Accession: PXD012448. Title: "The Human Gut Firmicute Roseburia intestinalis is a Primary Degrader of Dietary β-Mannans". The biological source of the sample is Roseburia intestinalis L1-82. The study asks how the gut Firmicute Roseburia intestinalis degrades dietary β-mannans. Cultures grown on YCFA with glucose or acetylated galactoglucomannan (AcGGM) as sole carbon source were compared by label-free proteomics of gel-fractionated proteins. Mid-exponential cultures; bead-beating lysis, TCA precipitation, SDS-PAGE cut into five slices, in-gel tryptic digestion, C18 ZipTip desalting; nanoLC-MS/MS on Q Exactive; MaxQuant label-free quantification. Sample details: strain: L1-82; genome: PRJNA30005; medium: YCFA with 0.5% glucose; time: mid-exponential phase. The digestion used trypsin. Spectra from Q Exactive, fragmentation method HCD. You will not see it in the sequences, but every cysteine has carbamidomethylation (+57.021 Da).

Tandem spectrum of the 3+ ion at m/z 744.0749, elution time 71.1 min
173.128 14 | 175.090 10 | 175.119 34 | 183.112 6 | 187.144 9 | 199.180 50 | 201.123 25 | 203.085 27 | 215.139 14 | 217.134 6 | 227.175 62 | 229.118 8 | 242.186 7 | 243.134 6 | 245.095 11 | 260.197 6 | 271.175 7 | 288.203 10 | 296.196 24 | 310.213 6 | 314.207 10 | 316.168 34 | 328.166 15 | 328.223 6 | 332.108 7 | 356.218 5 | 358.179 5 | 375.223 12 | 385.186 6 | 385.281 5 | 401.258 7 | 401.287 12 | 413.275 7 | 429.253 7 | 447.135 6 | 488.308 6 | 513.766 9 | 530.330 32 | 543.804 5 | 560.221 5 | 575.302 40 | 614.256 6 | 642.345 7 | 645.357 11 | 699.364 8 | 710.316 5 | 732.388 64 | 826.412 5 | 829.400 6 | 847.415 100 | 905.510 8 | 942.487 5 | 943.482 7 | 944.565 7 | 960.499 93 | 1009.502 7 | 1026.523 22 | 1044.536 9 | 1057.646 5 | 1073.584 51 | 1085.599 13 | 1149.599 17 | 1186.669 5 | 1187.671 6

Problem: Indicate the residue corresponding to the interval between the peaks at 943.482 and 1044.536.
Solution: The difference is 101.054, which corresponds to threonine (T), residue mass 101.048.

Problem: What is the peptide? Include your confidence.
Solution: ISLVNDGPFTIILDSDELIR
Confidence: 99%
Other possibilities: none close

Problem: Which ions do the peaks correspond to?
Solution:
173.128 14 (a2) | 175.090 10 (?) | 175.119 34 (y1) | 183.112 6 (b2-H2O) | 187.144 9 (int(TI-CO)) | 199.180 50 (int(II-CO)) | 201.123 25 (b2) | 203.085 27 (?) | 215.139 14 (int(TI)) | 217.134 6 (?) | 227.175 62 (int(II)) | 229.118 8 (int(LD)) | 242.186 7 (?) | 243.134 6 (int(EL)) | 245.095 11 (?) | 260.197 6 (?) | 271.175 7 (y2-NH3) | 288.203 10 (y2) | 296.196 24 (b3-H2O) | 310.213 6 (int(TII-H2O)) | 314.207 10 (b3) | 316.168 34 (?) | 328.166 15 (?) | 328.223 6 (int(TII)) | 332.108 7 (int(SDE)) | 356.218 5 (int(ELI)) | 358.179 5 (?) | 375.223 12 (?) | 385.186 6 (?) | 385.281 5 (a4) | 401.258 7 (?) | 401.287 12 (y3) | 413.275 7 (b4) | 429.253 7 (?) | 447.135 6 (int(DSDE)) | 488.308 6 (?) | 513.766 9 (?) | 530.330 32 (y4) | 543.804 5 (?) | 560.221 5 (?) | 575.302 40 (?) | 614.256 6 (?) | 642.345 7 (b6) | 645.357 11 (y5) | 699.364 8 (b7) | 710.316 5 (?) | 732.388 64 (y6) | 826.412 5 (?) | 829.400 6 (y7-H2O) | 847.415 100 (y7) | 905.510 8 (?) | 942.487 5 (y8-H2O) | 943.482 7 (b9) | 944.565 7 (?) | 960.499 93 (y8) | 1009.502 7 (?) | 1026.523 22 (b10-H2O) | 1044.536 9 (b10) | 1057.646 5 (?) | 1073.584 51 (y9) | 1085.599 13 (?) | 1149.599 17 (?) | 1186.669 5 (y10) | 1187.671 6 (y10 13C)
Probable co-eluting peptide: MALILTLLEIKVE [z=2] - 203.085 b2, 316.168 b3, 375.223 y3, 429.253 b4, 488.308 y4, 944.565 y8, 1057.646 y9